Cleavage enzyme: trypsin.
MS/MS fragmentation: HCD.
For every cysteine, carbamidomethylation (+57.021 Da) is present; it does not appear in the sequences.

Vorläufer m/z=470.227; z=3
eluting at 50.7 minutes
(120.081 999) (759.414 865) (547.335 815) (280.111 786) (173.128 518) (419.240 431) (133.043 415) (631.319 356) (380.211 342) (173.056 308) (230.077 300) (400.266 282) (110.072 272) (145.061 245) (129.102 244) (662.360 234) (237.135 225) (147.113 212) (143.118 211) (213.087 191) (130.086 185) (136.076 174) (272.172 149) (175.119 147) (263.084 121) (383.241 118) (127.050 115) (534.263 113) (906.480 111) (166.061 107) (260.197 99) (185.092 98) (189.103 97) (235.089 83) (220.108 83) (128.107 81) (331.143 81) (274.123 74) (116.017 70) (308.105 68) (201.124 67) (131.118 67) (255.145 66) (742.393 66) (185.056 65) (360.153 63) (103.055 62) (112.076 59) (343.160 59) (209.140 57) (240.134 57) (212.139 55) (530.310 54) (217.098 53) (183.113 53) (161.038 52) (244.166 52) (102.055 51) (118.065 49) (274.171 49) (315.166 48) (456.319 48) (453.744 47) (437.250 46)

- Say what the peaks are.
  y1 = 147.113 | y3 = 400.266 | y4 = 547.335 | y4²⁺ = 274.171 | y5 = 662.360 | y6 = 759.414 | y6²⁺ = 380.211 | y7 = 906.480 | y7²⁺ = 453.744 | b2 = 173.056 | b3 = 230.077 | b4 = 343.160 | y1-H2O = 129.102 | y1-NH3 = 130.086 | y3-NH3 = 383.241 | y4-NH3 = 530.310 | y6-NH3 = 742.393 | a2 = 145.061 | a4 = 315.166 | PD-CO internal = 185.092 | PD internal = 213.087 | LC internal = 274.123 | CF-CO internal = 280.111 | CF internal = 308.105 | GLC internal = 331.143 | FPD internal = 360.153 | F immonium = 120.081 | C(cam) immonium = 133.043

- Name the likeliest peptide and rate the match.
  DGGLCFPDFPRK
Certainty: secure

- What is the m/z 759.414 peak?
  That peak, m/z 759.414, is y6: the last 6 residues (PDFPRK), charge 1+.

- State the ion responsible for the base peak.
  The signal at m/z 120.081 is annotated F immonium: the immonium ion of phenylalanine.

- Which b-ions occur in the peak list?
  b2, b3 and b4.

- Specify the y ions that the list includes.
  y1, y3, y4, y5, y6 and y7.